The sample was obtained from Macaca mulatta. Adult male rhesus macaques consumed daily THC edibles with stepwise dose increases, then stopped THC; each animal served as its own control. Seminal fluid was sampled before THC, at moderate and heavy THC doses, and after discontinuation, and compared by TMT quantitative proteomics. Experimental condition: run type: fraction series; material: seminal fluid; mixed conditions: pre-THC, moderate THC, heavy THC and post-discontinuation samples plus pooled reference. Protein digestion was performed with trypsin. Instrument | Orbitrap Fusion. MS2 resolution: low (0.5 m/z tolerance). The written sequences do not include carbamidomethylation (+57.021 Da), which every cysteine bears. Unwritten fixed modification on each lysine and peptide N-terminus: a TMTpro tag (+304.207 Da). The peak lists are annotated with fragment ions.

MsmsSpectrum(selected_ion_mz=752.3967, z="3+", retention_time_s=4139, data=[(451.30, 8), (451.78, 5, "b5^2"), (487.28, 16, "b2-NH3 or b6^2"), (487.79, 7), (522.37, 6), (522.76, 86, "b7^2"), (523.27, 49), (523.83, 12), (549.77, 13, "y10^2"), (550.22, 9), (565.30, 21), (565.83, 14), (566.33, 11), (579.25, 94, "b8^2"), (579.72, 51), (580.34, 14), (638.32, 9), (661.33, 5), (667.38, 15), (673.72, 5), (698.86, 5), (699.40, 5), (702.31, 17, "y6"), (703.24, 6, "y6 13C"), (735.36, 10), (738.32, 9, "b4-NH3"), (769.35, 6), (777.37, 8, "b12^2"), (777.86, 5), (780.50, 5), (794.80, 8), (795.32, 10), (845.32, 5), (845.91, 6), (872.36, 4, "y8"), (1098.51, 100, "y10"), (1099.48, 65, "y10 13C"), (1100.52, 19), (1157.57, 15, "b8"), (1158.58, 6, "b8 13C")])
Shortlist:
  QAHNFAAIPEGIPVDSER (probable)
PTMs: only the fixed ones
Elemental formula: C93[13C]7H156N26[15N]2O31
Calculated mass: 2254.1667 Da
Intensity explained: 58%
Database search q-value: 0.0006
Measured neutral mass: 2254.168 Da
Specificity: one end was not made by the enzyme
Order not shown by the fragments: Q1-F5, P9-E10, G11-I12, P13-R18